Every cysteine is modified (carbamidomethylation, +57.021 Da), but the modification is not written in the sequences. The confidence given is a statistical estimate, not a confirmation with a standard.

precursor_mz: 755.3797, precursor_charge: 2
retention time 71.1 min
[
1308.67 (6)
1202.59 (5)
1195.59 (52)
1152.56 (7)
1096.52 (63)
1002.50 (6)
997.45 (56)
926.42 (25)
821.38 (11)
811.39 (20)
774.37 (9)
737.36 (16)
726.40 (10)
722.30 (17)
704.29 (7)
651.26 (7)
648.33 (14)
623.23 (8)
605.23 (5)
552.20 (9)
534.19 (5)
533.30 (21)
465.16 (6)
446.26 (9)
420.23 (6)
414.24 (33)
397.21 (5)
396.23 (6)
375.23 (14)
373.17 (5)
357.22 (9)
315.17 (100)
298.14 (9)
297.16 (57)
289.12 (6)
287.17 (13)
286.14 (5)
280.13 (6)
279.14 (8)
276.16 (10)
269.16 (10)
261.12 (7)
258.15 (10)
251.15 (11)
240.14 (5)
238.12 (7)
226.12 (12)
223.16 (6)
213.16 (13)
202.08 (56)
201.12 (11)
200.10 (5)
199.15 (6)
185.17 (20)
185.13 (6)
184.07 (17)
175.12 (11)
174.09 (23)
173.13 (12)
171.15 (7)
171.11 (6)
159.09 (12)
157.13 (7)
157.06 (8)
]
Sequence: NSIVVADYDSAVEK
Certainty: near certain
Backbone bonds with an ion: 11 of 13 | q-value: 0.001 | Precursor neutral mass: 1508.745 Da | Peptide ends: one end was not made by the enzyme
Annotated peaks: b3 315.17 | y10 1096.52 | b3-H2O 297.16 | b2 202.08 | y9 997.45 | y11 1195.59 | b4 414.24 | y8 926.42 | a2 174.09 | y5 533.30 | y7 811.39 | internal IV-CO 185.17 | b2-H2O 184.07 | y3 375.23 | y6 648.33 | internal IV 213.16 | a3 287.17 | internal SI-CO 173.13 | internal SI 201.12 | y2-H2O 258.15 | y2 276.16 | y3-H2O 357.22 | y4 446.26 | b3-NH3 298.14 | internal VV-CO 171.15 | internal VA 171.11 | b4-H2O 396.23 | internal ADYD 465.16 | internal VV 199.15 | y12 1308.67 | internal VAD 286.14 | b4-NH3 397.21 | internal DSAV 373.17

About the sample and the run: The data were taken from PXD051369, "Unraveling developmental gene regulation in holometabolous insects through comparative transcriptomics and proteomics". Taxon: Bombyx mori. Sample conditions: material: whole animal; time: egg, freshly laid (white); stage: egg. The digestion used trypsin. MS2 spectra: HCD, acquired on Orbitrap Exploris 480.